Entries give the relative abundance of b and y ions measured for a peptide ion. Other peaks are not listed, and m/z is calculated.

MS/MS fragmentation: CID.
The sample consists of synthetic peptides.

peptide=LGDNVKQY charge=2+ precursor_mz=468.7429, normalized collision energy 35
171.113 15 b2
182.081 67 y1
286.140 17 b3
310.140 23 y2
378.206 17 b7++
383.690 14 y6++
400.183 15 b4
412.201 12 y7++
438.235 86 y3
499.251 44 b5
537.303 21 y4
627.346 39 b6
651.346 26 y5
755.405 100 b7
766.373 38 y6
823.394 39 y7

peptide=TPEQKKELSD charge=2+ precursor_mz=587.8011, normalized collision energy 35
199.108 9 b2
221.077 15 y2
328.150 7 b3
334.161 2 y3
421.224 2 b7++
424.230 4 y7++
456.209 20 b4
463.203 9 y4
477.766 65 b8++
488.751 33 y8++
521.282 87 b9++
537.277 100 y9++
591.298 4 y5
712.399 7 b6
719.393 17 y6
841.441 7 b7
847.452 28 y7
954.525 17 b8
976.495 13 y8

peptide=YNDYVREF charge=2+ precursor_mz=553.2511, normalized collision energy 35
166.086 17 y1
275.653 2 y4++
278.114 48 b2
295.129 8 y2
357.184 2 y5++
393.140 39 b3
406.190 12 b6++
414.698 9 y6++
451.230 64 y3
470.712 100 b7++
471.719 22 y7++
550.298 4 y4
655.272 14 b5
713.362 40 y5
811.373 18 b6
828.389 96 y6
940.416 27 b7
942.432 19 y7

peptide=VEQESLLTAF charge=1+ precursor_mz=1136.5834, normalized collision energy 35
486.219 3 b4
651.371 1 y6
686.336 11 b6
799.420 29 b7
900.467 26 b8
908.472 4 y8
971.504 100 b9